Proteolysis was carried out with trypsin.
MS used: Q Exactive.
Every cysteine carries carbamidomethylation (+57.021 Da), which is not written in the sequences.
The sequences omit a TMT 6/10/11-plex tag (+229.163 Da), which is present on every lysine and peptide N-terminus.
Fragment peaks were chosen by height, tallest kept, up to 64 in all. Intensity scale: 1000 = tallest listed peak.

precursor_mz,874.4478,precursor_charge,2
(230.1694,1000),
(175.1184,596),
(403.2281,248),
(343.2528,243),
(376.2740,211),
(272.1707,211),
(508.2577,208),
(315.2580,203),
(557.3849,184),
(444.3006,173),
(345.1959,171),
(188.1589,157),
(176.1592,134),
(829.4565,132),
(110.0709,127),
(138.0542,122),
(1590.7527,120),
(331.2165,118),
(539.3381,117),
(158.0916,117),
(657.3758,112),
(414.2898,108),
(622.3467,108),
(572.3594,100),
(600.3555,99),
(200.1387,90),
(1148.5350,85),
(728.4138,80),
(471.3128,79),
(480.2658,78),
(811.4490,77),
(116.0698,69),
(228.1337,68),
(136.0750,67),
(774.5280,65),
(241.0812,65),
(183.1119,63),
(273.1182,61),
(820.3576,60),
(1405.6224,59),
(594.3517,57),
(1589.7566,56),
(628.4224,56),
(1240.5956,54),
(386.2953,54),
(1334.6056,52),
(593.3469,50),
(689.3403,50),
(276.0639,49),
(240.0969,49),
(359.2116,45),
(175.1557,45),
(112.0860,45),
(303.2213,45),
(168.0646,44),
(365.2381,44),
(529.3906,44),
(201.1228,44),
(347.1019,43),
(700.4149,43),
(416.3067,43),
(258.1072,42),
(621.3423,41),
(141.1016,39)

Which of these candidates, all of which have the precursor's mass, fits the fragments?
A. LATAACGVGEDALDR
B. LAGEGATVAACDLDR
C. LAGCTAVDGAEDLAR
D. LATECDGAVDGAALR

Answer: B

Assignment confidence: 99%
Fragment annotation: 230.1694 (intact tag), 175.1184 (y1), 403.2281 (y3), 343.2528 (b1), 315.2580 (a1), 829.4565 (b7), 158.0916 (y1-NH3), 657.3758 (b5), 414.2898 (b2), 572.3594 (a4), 600.3555 (b4), 1148.5350 (y11), 728.4138 (b6), 471.3128 (b3), 811.4490 (b7-H2O), 273.1182 (y2-NH3), 820.3576 (y7), 1405.6224 (y14), 386.2953 (a2), 1334.6056 (y13), 240.0969 (int AGE-H2O), 112.0860 (R-NH3 immonium), 347.1019 (int ACD), 700.4149 (a6), 258.1072 (int AGE)